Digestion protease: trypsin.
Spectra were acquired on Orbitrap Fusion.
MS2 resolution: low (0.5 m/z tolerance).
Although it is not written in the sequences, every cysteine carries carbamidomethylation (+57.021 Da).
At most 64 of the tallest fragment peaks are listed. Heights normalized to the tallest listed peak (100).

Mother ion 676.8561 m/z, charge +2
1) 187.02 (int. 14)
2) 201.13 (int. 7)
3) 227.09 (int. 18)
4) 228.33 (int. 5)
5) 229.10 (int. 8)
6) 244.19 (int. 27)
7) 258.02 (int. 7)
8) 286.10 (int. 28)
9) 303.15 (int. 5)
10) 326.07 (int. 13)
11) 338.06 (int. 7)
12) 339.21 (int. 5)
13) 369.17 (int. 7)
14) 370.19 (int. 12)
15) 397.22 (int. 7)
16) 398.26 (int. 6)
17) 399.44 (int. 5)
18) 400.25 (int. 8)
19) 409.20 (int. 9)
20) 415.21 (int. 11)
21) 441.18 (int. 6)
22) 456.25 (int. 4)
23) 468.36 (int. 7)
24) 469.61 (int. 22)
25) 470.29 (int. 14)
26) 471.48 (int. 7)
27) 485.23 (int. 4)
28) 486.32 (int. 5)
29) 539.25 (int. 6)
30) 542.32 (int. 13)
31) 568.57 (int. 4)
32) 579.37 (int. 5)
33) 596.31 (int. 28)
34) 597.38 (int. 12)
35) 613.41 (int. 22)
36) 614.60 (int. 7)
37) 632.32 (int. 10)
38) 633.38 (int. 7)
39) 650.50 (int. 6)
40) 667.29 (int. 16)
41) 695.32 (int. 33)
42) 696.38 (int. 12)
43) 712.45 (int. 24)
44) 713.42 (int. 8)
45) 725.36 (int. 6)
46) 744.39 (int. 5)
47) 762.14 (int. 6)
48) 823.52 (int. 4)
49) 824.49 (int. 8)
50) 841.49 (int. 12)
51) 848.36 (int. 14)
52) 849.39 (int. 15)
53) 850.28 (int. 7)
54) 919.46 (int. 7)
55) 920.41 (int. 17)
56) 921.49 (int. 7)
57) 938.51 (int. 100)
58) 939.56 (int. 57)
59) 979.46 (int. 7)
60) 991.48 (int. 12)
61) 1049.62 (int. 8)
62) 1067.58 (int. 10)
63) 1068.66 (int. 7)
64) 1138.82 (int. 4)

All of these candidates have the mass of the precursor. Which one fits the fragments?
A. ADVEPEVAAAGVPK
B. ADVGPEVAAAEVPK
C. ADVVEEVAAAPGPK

It's A: ADVEPEVAAAGVPK. Series b and y, matched ions: 13 for A, 5 for B and 7 for C.

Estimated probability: 99%
Matched peaks: 244.19 (y2); 400.25 (y4); 542.32 (y6); 613.41 (y7); 712.45 (y8); 841.49 (y9); 938.51 (y10); 1067.58 (y11); 187.02 (b2); 286.10 (b3); 415.21 (b4); 596.31 (y7-NH3); 695.32 (y8-NH3); 823.52 (y9-H2O); 824.49 (y9-NH3); 1049.62 (y11-H2O); 632.32 (y13-H2O^2); 397.22 (b4-H2O); 597.38 (y7-NH3 13C); 614.60 (y7 13C); 696.38 (y8-NH3 13C); 713.42 (y8 13C); 939.56 (y10 13C); 1068.66 (y11 13C)